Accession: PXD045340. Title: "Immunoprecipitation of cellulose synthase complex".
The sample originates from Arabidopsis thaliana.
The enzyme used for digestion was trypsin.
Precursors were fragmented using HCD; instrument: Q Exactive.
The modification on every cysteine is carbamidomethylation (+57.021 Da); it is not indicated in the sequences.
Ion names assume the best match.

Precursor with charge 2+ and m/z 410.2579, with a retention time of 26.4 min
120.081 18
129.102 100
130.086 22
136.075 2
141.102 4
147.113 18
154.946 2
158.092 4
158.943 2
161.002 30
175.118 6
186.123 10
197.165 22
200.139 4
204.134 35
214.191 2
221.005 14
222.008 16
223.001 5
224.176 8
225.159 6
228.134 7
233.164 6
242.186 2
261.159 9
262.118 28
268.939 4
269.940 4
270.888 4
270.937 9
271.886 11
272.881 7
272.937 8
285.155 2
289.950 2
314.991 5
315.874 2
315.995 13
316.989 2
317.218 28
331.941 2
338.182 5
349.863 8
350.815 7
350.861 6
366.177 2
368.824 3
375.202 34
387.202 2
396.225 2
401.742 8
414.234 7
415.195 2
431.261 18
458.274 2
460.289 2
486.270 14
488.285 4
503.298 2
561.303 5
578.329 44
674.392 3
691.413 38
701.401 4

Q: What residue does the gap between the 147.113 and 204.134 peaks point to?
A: Here the gap is 57.021, a match for glycine (G) with its residue mass of 57.021.

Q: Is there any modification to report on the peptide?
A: No, none.

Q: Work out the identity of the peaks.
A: 147.11 [y1] | 204.13 [y2] | 317.22 [y3] | 431.26 [y4] | 578.33 [y5] | 691.41 [y6] | 242.19 [b2] | 503.30 [b4] | 129.10 [y1-H2O] | 130.09 [y1-NH3] | 186.12 [y2-H2O] | 414.23 [y4-NH3] | 561.30 [y5-NH3] | 674.39 [y6-NH3] | 224.18 [b2-H2O] | 225.16 [b2-NH3] | 486.27 [b4-NH3] | 214.19 [a2] | 401.74 [p-NH3++] | 285.16 [internal-NLG] | 375.20 [internal-LFN] | 488.29 [internal-LFNL] | 120.08 [immonium F]

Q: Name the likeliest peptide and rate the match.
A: KLFNLGK, 99%

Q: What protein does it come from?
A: Small ribosomal subunit protein eS6y (RPS6B, P51430), residues 145 to 151.

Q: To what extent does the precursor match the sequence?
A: Calculated m/z 410.2580 implies an error of -0.2 ppm.

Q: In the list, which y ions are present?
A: y1, y2, y3, y4, y5 and y6.